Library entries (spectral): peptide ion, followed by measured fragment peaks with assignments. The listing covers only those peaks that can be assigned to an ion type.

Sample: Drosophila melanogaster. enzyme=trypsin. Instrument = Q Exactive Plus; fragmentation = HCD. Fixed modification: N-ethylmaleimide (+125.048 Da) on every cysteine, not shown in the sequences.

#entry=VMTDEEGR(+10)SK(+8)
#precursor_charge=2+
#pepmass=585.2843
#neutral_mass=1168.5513
84.045	8 E-H2O immonium
102.055	9 E immonium
137.117	18 y1-H2O
155.127	8 y1
203.121	100 a2
231.117	40 b2
332.164	10 b3
461.224	7 y8-H2O²⁺
465.290	14 y4
470.229	56 y8²⁺
526.744	12 y9-H2O²⁺
535.749	50 y9²⁺
576.278	44 prec-H2O²⁺
594.333	12 y5
723.377	18 y6
838.402	24 y7
921.437	12 y8-H2O
939.451	86 y8
1070.494	14 y9
P(correct): 0.99

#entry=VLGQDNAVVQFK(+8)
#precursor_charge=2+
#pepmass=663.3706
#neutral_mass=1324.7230
101.071	20 Q immonium
120.081	14 F immonium
137.117	11 y1-H2O
155.127	12 y1
171.113	6 int LG
185.165	100 a2
186.087	11 int GQ
213.160	44 b2
270.181	7 b3
302.196	23 y2
412.243	9 y3-H2O
413.228	8 y3-NH3
430.254	20 y3
529.323	31 y4
613.835	15 y11²⁺
628.391	18 y5
699.429	9 y6
813.473	14 y7
928.499	37 y8
1056.555	6 y9
1096.550	6 y10-NH3
1113.578	77 y10
P(correct): 0.99